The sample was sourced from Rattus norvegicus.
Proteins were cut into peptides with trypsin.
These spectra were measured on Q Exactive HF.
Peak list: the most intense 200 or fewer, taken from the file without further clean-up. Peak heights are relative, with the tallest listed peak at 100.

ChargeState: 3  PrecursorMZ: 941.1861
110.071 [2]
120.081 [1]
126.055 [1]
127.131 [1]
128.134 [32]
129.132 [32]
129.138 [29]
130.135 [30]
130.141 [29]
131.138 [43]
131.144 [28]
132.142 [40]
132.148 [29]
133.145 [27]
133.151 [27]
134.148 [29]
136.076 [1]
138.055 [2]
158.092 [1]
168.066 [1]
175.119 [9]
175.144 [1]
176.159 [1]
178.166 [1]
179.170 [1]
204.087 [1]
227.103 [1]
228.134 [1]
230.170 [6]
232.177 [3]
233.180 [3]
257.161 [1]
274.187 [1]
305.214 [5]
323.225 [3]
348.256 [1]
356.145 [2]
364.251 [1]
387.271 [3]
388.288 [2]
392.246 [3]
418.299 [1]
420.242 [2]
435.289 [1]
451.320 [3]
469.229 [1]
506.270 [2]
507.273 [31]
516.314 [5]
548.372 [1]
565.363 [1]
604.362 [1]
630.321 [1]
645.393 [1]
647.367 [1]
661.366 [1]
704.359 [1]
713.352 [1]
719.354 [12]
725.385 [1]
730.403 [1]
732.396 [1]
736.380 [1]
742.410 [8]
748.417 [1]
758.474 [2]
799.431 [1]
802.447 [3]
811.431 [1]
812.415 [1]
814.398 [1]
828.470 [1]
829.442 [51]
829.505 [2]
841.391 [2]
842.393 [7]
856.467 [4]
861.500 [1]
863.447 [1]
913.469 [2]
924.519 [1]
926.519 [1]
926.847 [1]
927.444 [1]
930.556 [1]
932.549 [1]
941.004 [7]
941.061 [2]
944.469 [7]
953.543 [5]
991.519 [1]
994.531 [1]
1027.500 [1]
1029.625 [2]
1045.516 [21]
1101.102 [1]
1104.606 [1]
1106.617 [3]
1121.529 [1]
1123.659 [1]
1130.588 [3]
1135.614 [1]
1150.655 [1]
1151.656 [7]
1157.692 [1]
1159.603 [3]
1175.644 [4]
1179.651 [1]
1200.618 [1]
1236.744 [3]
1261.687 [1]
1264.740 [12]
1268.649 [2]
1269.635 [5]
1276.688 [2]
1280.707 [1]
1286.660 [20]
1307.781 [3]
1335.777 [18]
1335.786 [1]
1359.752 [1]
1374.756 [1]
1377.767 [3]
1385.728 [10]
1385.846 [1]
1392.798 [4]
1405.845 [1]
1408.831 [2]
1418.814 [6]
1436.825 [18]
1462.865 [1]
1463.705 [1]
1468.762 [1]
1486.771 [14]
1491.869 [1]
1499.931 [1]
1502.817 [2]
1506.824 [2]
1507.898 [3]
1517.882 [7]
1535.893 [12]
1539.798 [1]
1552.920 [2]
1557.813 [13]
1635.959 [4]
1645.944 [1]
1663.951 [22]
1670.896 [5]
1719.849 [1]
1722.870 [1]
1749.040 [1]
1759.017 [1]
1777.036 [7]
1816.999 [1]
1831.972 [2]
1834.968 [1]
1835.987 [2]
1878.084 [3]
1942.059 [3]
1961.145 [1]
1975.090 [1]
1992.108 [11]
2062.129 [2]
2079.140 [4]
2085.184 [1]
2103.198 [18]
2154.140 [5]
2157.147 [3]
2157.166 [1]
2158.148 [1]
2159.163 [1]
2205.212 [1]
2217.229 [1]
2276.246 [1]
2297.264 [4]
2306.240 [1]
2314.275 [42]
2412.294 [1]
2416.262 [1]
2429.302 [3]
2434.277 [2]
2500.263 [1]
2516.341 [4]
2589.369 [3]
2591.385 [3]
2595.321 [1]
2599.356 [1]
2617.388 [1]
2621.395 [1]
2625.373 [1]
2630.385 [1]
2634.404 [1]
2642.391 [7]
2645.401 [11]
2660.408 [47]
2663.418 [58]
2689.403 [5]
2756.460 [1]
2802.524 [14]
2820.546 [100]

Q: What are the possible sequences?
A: (tmtpro)-SDPDK(tmtpro)LATVQITDSPEEIVR (prob. 0.99)

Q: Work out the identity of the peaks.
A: 175.119 y1, 274.187 y2, 387.271 y3, 516.314 y4, 742.410 y6, 829.442 y7, 944.469 y8, 1045.516 y9, 1286.660 y11, 1385.728 y12, 1486.771 y13, 1557.813 y14, 1670.896 y15, 2103.198 y16, 392.246 b1, 507.273 b2, 719.354 b4, 1151.656 b5, 1264.740 b6, 1335.777 b7, 1436.825 b8, 1535.893 b9, 1663.951 b10, 1777.036 b11, 1878.084 b12, 2306.240 b16, 158.092 y1-NH3, 257.161 y2-NH3, 725.385 y6-NH3, 811.431 y7-H2O, 812.415 y7-NH3, 927.444 y8-NH3, 1027.500 y9-H2O, 1268.649 y11-H2O, 1269.635 y11-NH3, 1468.762 y13-H2O, 1539.798 y14-H2O, 2085.184 y16-H2O, 1101.102 y17-NH3++, 2297.264 y18-H2O, 2412.294 y19-H2O, 1418.814 b8-H2O, 1517.882 b9-H2O, 1645.944 b10-H2O, 1759.017 b11-H2O, 1975.090 b13-H2O, 2062.129 b14-H2O, 2630.385 b19-NH3, 364.251 a1, 1123.659 a5, 1236.744 a6, 1307.781 a7, 1408.831 a8, 1507.898 a9, 1635.959 a10, 1749.040 a11, 227.103 int(PE), 228.134 int(VQ), 356.145 int(PEE), 469.229 int(PEEI), 645.393 int(PDK(tmtpro)), 758.474 int(PDK(tmtpro)L), 829.505 int(PDK(tmtpro)LA), 930.556 int(PDK(tmtpro)LAT), 305.214 tag ion, 127.131 reporter ion, 128.134 reporter ion, 129.132 reporter ion, 129.138 reporter ion, 130.135 reporter ion, 130.141 reporter ion, 131.138 reporter ion, 131.144 reporter ion, 132.142 reporter ion, 132.148 reporter ion, 133.145 reporter ion, 133.151 reporter ion, 134.148 reporter ion

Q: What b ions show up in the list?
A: b1, b2, b4, b5, b6, b7, b8, b9, b10, b11, b12 and b16.

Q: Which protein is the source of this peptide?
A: tryptophan--tRNA ligase (Wars2, F1M8H2), residues 239 to 258.